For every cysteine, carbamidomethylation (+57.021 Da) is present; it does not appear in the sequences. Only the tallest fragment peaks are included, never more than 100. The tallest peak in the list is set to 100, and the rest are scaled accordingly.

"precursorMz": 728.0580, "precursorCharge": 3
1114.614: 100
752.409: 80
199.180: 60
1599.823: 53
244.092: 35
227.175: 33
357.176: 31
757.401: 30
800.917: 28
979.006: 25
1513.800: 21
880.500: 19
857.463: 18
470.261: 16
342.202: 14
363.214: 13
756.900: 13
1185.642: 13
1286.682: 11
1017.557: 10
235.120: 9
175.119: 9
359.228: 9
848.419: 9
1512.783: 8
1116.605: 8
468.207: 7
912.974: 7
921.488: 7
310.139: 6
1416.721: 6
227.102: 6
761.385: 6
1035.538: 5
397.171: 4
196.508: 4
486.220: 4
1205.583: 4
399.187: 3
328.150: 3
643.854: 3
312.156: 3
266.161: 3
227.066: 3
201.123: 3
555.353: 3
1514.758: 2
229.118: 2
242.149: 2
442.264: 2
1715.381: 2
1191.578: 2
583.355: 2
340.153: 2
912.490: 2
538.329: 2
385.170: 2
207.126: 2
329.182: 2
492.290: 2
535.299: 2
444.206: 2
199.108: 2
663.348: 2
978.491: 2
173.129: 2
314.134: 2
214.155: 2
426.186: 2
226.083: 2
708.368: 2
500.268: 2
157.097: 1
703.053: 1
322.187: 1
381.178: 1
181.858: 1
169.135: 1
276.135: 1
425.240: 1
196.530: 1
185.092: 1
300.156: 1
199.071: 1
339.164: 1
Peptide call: ILDQISPETAPHKPYVAFR [near certain]
Modified residues: none | Formula: C101H156N26O28 | Share of listed intensity explained: 70% | Bond coverage: 15 of 18 | Protein's organism: Sordaria macrospora | Order taken from the database: P14-Y15, V16-A17
Annotated peaks: 157.097 int SP-CO; 173.129 int IS-CO; 175.119 y1; 185.092 int SP; 199.108 int PE-CO; 199.180 a2; 201.123 int IS; 214.155 int QI-CO; 227.102 int PE; 227.175 b2; 229.118 int LD; 235.120 int PH; 242.149 int QI; 244.092 int DQ; 266.161 int HK; 310.139 int PET-H2O; 314.134 int SPE; 322.187 y2; 328.150 int PET; 329.182 int QIS; 342.202 b3; 357.176 int LDQ; 363.214 int PHK; 399.187 int PETA; 442.264 a4; 444.206 int DQIS; 470.261 b4; 492.290 y4; 643.854 y11^2+; 708.368 y12^2+; 752.409 y6; 756.900 y13^2+; 880.500 y7; 978.491 y17^2+; 1017.557 y8; 1114.614 y9; 1185.642 y10; 1286.682 y11; 1512.783 y13; 1599.823 y14

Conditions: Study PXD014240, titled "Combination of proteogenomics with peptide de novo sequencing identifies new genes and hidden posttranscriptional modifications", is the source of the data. This one is from Sordaria macrospora. Conditions of this sample: strain: R19027 (wild type); genotype: wild type; genome: PRJNA391581; material: mycelium; time: 7 days; medium: BMM liquid medium; method: trypsin digestion, pH 8. The digesting enzyme was trypsin.